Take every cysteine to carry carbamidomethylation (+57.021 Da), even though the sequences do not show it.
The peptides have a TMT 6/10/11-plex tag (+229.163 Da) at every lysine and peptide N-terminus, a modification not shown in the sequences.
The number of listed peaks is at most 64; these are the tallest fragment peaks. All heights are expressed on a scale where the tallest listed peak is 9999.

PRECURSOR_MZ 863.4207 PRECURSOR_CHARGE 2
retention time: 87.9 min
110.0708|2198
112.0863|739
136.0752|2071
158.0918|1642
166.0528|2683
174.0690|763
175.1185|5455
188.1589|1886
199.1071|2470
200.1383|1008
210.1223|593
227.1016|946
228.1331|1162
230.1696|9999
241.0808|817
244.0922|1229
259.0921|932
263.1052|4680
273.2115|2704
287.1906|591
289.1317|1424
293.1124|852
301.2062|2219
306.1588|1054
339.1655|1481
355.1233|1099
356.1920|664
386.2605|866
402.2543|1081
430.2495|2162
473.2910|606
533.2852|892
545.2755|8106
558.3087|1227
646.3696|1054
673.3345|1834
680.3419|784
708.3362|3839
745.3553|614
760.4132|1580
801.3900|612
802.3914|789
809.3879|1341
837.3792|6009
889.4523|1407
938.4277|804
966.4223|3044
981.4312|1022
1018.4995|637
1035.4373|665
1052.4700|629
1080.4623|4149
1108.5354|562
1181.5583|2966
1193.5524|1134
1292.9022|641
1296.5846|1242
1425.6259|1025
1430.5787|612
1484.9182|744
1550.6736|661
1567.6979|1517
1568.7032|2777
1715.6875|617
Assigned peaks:
- 230.1696: tag ion
- 545.2755: b3+
- 837.3792: b5+
- 175.1185: y1+
- 1080.4623: b7+
- 708.3362: b4+
- 966.4223: b6+
- 1181.5583: y9+
- 273.2115: a1+
- 301.2062: b1+
- 430.2495: b2+
- 136.0752: imm Y
- 158.0918: y1-NH3+
- 760.4132: y6+
- 289.1317: y2-NH3+
- 889.4523: y7+
- 809.3879: a5+
- 1296.5846: y10+
- 244.0922: int EN
- 228.1331: int NL
- 1193.5524: b8+
- 402.2543: a2+
- 306.1588: y2+
- 646.3696: y5+
- 1425.6259: y11+
- 200.1383: int NL-CO
- 259.0921: int EE
- 533.2852: y4+
- 293.1124: int YE
- 241.0808: int EE-H2O
- 938.4277: a6+
- 680.3419: a4+
- 112.0863: imm R-NH3
- 356.1920: int NLQ
- 1018.4995: y8+
- 1052.4700: a7+
Leading candidate: AEDYEENLQVMR (0.99)
PTMs: only the fixed ones
Chemical formula: C70[13C]4H117N18[15N]O26S
Monoisotopic mass: 1724.8242 Da
Error: +1.5 ppm
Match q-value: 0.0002
Species: Homo sapiens
Observed mass: 1724.827 Da
Residues whose order the peaks leave open: Q9-V10

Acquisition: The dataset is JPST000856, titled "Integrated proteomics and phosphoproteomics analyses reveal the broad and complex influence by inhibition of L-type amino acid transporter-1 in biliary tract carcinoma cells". The material is from Homo sapiens. Recorded for this sample: strain: KKU-213; material: biliary tract cancer cells; extract: whole proteome. Protease for the digest: trypsin. What were the spectra measured on? Q Exactive.